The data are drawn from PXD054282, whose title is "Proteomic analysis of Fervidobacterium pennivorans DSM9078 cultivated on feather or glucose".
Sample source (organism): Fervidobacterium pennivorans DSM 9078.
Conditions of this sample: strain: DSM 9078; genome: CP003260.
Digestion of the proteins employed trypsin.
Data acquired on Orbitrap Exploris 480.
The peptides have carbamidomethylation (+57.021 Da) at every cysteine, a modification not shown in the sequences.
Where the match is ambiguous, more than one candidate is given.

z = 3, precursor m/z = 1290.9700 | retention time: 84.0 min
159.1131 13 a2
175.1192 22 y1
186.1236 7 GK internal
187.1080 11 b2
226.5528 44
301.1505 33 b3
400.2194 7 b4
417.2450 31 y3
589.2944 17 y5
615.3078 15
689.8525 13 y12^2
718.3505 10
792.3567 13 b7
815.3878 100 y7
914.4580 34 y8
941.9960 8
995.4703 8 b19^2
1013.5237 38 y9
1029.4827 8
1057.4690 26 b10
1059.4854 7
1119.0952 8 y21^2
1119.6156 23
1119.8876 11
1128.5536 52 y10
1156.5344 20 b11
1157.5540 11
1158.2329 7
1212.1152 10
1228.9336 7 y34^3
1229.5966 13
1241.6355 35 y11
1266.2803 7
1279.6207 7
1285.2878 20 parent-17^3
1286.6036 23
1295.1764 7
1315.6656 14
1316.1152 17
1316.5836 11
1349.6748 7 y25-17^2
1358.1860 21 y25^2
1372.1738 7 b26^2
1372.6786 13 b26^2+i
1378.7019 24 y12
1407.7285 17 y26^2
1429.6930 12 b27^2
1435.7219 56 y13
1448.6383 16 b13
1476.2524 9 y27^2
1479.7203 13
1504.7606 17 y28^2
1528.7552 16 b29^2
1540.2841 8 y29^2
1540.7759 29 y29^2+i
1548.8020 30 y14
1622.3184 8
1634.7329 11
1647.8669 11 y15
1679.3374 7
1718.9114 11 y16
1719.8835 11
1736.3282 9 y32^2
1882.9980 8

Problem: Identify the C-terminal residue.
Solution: It is arginine (R).

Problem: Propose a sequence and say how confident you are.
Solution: SVNVDNYAGHVEYGEGGKLYAVLGHLDVVPEGDIER
Confidence: confident, 99%